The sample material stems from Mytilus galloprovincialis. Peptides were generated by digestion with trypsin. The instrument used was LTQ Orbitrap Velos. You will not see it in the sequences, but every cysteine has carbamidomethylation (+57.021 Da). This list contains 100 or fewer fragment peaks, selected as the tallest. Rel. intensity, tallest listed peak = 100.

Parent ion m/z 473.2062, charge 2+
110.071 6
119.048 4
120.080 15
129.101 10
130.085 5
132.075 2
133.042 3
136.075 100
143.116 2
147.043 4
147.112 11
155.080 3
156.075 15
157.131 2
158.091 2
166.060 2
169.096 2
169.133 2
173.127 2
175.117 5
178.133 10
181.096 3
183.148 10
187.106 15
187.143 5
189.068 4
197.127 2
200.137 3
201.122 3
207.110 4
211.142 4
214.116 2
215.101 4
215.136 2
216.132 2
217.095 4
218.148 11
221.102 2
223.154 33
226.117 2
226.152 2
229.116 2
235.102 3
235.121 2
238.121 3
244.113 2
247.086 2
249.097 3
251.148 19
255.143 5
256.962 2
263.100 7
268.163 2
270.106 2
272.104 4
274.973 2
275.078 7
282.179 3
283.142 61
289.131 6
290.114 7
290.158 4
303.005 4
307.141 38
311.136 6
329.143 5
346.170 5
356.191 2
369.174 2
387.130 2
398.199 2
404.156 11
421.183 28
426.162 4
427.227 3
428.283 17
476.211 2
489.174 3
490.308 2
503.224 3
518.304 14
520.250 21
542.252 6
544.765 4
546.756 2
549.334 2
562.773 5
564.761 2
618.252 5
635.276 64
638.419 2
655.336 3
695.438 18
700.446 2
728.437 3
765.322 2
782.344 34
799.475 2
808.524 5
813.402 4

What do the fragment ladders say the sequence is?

Precursor record: m/z 473.2062 | charge 2+ | neutral mass 944.398 Da.

y fragments, read from the C-terminus, starting with one water and one proton (19.018):
y1 147.112: +128.094 = K
y2 307.141: +160.029 = C(+57.02)
y3 421.183: +114.042 = N
y4 520.250: +99.067 = V
y5 635.276: +115.026 = D
y6 782.344: +147.068 = F
Step from the final y ion to the whole peptide (MH+): 163.06 = Y

b-ion ladder, read starting at the N-terminus, from a single proton (1.007):
b2 311.136: +310.129 = maybe F + Y; order not shown
b3 426.162: +115.026 = D

So the match is YFDVNCK, and its mass works out to 944.406 Da.

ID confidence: firm, 99%
Annotated peaks: 147.11 (y1), 307.14 (y2), 421.18 (y3), 520.25 (y4), 635.28 (y5), 782.34 (y6), 311.14 (b2), 426.16 (b3), 129.10 (y1-H2O), 130.09 (y1-NH3), 289.13 (y2-H2O), 290.11 (y2-NH3), 404.16 (y3-NH3), 503.22 (y4-NH3), 618.25 (y5-NH3), 765.32 (y6-NH3), 283.14 (a2), 187.11 (internal DV-CO), 214.12 (internal VN), 215.10 (internal DV), 247.09 (internal NC-CO), 263.10 (internal FD), 275.08 (internal NC), 329.14 (internal DVN), 476.21 (internal FDVN), 489.17 (internal DVNC), 120.08 (F immonium), 133.04 (C(cam) immonium), 136.08 (Y immonium)